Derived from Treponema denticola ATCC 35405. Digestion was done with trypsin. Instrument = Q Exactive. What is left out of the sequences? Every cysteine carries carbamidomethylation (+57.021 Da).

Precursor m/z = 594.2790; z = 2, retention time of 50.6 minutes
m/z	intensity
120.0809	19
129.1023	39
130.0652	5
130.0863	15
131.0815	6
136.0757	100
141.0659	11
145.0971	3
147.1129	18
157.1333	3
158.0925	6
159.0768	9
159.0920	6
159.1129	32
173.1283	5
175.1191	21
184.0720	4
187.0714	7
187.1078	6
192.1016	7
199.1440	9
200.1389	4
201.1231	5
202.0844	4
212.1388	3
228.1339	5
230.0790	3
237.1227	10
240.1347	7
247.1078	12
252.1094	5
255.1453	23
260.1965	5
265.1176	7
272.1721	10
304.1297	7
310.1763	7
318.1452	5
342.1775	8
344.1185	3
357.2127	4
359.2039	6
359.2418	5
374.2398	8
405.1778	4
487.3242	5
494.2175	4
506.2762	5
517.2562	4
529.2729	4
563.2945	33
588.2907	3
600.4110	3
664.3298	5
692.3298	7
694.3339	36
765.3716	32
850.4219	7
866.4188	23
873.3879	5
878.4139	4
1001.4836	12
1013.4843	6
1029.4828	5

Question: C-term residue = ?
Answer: Arginine, symbol R.

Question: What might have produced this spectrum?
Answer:
* GTYTAMGFSPR	very high

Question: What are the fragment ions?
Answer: 120.08 immonium F, 131.08 a2, 136.08 immonium Y, 141.07 b2-H2O, 158.09 y1-NH3, 159.08 b2, 175.12 y1, 237.12 internal-TY-CO, 247.11 internal-TY-H2O, 255.15 y2-NH3, 265.12 internal-TY, 272.17 y2, 304.13 b3-H2O, 342.18 y3-NH3, 359.20 y3, 405.18 b4-H2O, 506.28 y4, 563.29 y5, 694.33 y6, 765.37 y7, 866.42 y8, 1029.48 y9

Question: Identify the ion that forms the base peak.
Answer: m/z: 136.0757 | Ion: immonium Y | Description: the immonium ion of tyrosine

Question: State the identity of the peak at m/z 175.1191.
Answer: For m/z 175.1191, the assignment is y1: the last residue (R), charge 1+.

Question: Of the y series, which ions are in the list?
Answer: y1, y2, y3, y4, y5, y6, y7, y8 and y9.